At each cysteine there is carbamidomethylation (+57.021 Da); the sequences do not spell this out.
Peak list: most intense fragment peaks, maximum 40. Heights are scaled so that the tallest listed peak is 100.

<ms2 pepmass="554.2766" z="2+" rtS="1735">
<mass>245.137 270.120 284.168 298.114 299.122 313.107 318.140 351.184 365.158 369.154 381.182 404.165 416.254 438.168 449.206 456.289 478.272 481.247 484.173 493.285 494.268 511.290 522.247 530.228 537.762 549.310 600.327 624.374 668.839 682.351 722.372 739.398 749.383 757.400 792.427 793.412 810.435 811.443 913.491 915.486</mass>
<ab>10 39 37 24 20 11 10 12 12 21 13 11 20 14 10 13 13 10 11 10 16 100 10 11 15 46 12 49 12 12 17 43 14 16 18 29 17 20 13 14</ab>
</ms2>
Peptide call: [-18.0106]-EWADILNHK [0.75]
Precursor neutral mass: 1106.539 Da
Interpreted peaks: 270.12 a2, 284.17 y2, 298.11 b2, 369.15 b3, 381.18 y3-17, 478.27 int. ILNH, 484.17 b4, 494.27 y4-17, 511.29 y4, 624.37 y5, 722.37 y6-17, 739.40 y6, 792.43 y7-18, 793.41 y7-17, 810.44 y7

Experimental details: Sample details: organism: Macaca fascicularis; material: sperm. The enzyme used for digestion was trypsin. Acquisition was done on timsTOF Pro.